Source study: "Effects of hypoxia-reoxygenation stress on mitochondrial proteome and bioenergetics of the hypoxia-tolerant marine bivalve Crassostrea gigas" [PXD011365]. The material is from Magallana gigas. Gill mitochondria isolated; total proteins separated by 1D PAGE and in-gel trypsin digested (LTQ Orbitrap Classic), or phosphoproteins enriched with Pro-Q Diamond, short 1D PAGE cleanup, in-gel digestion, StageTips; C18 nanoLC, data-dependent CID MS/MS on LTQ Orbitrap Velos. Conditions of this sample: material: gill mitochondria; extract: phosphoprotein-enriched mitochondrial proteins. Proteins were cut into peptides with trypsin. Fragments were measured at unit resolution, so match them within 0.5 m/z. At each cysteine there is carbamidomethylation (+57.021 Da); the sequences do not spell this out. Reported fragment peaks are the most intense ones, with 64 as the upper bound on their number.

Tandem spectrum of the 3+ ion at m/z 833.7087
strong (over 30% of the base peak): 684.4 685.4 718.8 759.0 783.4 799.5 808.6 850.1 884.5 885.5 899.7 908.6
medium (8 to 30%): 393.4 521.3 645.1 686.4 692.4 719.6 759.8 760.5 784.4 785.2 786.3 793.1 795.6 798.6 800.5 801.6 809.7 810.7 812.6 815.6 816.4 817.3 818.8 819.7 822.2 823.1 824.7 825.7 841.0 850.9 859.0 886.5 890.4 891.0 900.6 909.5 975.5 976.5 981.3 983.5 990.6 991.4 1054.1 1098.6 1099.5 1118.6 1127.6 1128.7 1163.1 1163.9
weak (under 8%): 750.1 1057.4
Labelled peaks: 393.4 y3 +M[Oxidation]AR, 521.3 y4 +Q, 684.4 y5 +Y, 783.4 y6 +V, 884.5 y7 +T, 983.5 y8 +V, 1098.6 y9 +D, 799.5 b8, 645.1 b13 2+, 759.0 b15 2+ +LD, 808.6 b16 2+ +V, 859.0 b17 2+ +T, 908.6 b18 2+ +V, 1054.1 b20 2+ +YQ, 1127.6 b21 2+ +M[Oxidation], 1163.1 b22 2+ +A, 750.1 b15-H2O 2+, 850.1 b17-H2O 2+, 899.7 b18-H2O 2+, 685.4 y5 iso1, 784.4 y6 iso1, 885.5 y7 iso1, 1099.5 y9 iso1
First choice: AVSDTHMGTADDSLDVTVYQM[Oxidation]AR (prob. 0.99)
Mods: oxidation on M21; Explained intensity: 56%; Backbone bonds with an ion: 11 of 22; Measured neutral mass: 2498.104 Da